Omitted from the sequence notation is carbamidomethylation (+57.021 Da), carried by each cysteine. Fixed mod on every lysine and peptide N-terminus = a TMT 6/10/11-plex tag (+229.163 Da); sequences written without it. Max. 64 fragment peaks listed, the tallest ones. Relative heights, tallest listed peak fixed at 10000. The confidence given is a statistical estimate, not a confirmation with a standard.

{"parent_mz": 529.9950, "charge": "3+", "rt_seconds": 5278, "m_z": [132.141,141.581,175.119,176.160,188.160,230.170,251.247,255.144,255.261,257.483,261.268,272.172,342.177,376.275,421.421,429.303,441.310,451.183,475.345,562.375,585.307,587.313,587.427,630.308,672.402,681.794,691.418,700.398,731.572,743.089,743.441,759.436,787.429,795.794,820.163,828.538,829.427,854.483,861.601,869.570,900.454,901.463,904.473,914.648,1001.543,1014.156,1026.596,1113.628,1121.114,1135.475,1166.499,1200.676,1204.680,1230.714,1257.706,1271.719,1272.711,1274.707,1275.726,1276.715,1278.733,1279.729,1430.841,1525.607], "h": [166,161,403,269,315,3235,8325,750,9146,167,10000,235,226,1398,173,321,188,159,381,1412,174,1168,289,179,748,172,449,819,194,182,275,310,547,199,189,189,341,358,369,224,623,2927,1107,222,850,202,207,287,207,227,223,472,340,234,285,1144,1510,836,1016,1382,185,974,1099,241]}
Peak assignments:
mz,ion
376.275,y1
475.345,y2
562.375,y3
691.418,y4
854.483,y5
1001.543,y6
587.427,b1
1026.596,b4
1113.628,b5
869.570,a3
230.170,intact tag
ID: KFYESVK
Probability correct: 0.90
Modified residues: only the fixed ones
Elemental formula: C67[13C]12H125N12[15N]3O18
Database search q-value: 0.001
Measured neutral mass: 1586.963 Da
Residues whose order the peaks leave open: none

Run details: The origin of the sample is Mytilus galloprovincialis. Enzymatic digestion was performed using trypsin. Spectra from LTQ Orbitrap Elite.